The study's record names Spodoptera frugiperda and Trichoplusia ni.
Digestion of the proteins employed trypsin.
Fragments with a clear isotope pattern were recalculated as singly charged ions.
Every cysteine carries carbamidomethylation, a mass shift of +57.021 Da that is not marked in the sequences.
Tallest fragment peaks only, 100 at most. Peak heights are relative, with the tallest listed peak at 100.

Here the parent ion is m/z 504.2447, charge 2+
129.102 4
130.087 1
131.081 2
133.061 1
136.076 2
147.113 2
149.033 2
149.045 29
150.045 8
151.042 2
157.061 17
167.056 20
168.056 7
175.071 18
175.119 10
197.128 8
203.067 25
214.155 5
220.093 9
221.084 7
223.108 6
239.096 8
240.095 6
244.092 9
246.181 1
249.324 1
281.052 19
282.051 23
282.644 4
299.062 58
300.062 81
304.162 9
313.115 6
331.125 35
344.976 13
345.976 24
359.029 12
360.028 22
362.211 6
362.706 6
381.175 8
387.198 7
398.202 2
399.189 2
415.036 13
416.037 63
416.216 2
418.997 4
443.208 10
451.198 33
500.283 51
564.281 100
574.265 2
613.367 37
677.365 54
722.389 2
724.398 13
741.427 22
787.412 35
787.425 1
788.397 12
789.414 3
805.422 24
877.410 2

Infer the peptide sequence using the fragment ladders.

Precursor: m/z 504.2447; charge: 2+; neutral mass: 1006.475 Da.

For the y series, read from the C-terminus and start from water plus a proton (19.018):
y1 175.119: +156.101 = R
y2 304.162: +129.043 = E
y3 451.198: +147.036 = M(+15.99)
y4 564.281: +113.083 = L/I
y5 677.365: +113.084 = L/I
y6 805.422: +128.057 = Q
End of the y ladder to MH+: 202.06 = possibly A + M, or D + S (order not shown)

The b series goes from the N-terminus, and its starting value is a proton (1.007):
b2 203.067: +202.060 = possibly A + M, or D + S (order not shown)
b3 331.125: +128.058 = Q

These steps get as far as [202.060]QLLM[Oxidation]ER, leaving the gaps open. Any L could be I.

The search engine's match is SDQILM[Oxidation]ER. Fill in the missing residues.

SD accounts for the 202.060 gap (calc. 202.059).
The whole peptide comes to 1006.475 Da, against 1006.475 measured.

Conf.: confident
Interpreted peaks:
y1 175.119
y2 304.162
y3 451.198
y4 564.281
y4(2+) 282.644
y5 677.365
y6 805.422
b2 203.067
b3 331.125
y3-CH4SO 387.198
y4-CH4SO 500.283
y5-CH4SO 613.367
y6-CH4SO 741.427
y6-H2O 787.412
y6-NH3 788.397
b3-H2O 313.115
a2 175.071